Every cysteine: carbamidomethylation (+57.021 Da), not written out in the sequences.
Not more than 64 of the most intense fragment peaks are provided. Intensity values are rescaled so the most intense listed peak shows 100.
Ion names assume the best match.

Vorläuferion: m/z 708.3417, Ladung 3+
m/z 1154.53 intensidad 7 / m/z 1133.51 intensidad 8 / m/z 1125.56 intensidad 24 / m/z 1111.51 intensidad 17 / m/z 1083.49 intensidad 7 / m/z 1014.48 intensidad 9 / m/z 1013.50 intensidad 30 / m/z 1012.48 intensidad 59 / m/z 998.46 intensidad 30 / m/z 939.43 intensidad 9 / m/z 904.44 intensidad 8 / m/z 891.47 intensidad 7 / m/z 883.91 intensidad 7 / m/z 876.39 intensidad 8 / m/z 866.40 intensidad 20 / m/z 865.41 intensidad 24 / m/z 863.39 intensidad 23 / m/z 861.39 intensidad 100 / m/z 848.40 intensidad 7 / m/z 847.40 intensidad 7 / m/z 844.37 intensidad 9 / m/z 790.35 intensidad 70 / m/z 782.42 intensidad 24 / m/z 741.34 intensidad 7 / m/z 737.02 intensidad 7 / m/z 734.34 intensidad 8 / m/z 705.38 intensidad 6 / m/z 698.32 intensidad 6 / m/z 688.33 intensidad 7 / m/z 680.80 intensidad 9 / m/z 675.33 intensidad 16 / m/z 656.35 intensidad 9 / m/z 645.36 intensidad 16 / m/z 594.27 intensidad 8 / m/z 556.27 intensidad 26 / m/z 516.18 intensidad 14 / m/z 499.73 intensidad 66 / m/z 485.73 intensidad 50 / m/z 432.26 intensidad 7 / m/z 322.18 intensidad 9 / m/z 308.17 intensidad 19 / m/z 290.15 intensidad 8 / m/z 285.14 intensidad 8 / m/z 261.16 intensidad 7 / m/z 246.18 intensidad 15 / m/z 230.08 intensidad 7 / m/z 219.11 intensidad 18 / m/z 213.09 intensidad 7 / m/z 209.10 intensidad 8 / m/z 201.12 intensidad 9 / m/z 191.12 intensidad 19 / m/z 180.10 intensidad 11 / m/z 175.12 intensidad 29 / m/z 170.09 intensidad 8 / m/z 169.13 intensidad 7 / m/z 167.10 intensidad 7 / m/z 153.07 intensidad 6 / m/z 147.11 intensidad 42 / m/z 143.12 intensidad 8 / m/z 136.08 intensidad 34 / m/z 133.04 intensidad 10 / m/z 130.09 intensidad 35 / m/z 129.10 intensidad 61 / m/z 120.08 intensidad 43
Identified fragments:
  147.11 y_1 +K
  246.18 y_2 +V
  705.38 y_6
  865.41 y_7 +C
  1012.48 y_8 +F
  1125.56 y_9 +I
  675.33 b_5
  790.35 b_6 +D
  861.39 b_7 +A
  998.46 b_8 +H
  499.73 b_8++
  556.27 b_9++ +I
  939.43 b_15++
  129.10 y_1-H2O
  130.09 y_1-NH3
  847.40 y_7-H2O
  844.37 b_7-NH3
  209.10 internal AH
  120.08 Imm-F
  133.04 Imm-C(cam)
  848.40 y_7-H2O isotope
Peptide matches:
1. RFQQDDAHIFCTTEQVK 0.99
PTMs: only the fixed ones
Theoretical neutral mass: 2121.9902 Da
Intensity explained: 55%
Bonds covered: 9 of 16
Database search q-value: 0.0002
Neutral mass: 2122.003 Da
Residues whose order the peaks leave open: R1-D5, T12-Q15

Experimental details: The sample derives from Arabidopsis thaliana. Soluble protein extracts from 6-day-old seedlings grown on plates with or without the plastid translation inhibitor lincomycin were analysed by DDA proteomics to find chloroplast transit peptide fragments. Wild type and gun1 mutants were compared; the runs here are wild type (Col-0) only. The digestion used trypsin. Instrument = Q Exactive.